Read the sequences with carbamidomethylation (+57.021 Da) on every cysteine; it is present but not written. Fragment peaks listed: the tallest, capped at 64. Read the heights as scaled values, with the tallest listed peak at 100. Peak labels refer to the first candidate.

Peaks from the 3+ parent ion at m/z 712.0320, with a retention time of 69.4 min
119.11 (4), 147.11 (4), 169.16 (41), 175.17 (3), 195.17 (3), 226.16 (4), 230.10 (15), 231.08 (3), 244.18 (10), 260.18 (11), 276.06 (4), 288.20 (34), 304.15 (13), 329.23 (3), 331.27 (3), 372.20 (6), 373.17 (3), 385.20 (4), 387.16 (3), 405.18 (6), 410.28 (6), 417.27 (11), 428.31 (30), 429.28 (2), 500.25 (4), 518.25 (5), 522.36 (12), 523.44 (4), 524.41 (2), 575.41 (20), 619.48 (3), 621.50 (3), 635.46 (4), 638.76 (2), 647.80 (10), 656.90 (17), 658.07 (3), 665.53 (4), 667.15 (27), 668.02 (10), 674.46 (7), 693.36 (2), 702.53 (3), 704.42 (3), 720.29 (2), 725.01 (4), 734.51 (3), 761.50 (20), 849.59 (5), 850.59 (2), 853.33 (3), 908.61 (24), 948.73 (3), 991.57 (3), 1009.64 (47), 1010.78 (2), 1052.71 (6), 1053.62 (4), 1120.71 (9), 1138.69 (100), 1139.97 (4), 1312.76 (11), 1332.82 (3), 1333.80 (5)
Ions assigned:
- y1, 175.17
- b2, 230.10
- b3, 329.23
- b5-NH3, 500.25
- y4, 522.36
- y4 iso1, 523.44
- y5, 635.46
- y12 2+, 667.15
- y6, 734.51
- y7, 849.59
- y7 iso1, 850.59
- y8, 948.73
- y10, 1120.71
- y12, 1332.82
Shortlist: {"TQVTSGIDPN[Deamidated]GDVDVLPLHR": 0.85, "anything else": 0.15}
Calculated mass: 2133.0702 Da; Precursor mass error: +1.9 ppm; Matched intensity: 16%; Bond coverage: 10 of 19; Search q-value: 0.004; Source protein: Choline transporter-like protein (TGME49_220930, S8FAW6); Protein positions: 389-408; Neutral mass: 2133.074 Da; Order taken from the database: T1-Q2, T4-D8, P9-N10, G11-D12, P17-H19

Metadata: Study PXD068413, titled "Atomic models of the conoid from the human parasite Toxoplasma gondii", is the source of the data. This one is from Toxoplasma gondii. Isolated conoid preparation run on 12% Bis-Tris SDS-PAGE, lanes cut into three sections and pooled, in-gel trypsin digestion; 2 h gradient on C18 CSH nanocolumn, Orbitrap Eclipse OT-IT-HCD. Proteins were proteolysed with trypsin. Measured on Orbitrap Eclipse. Fragment tolerance: 0.5 m/z.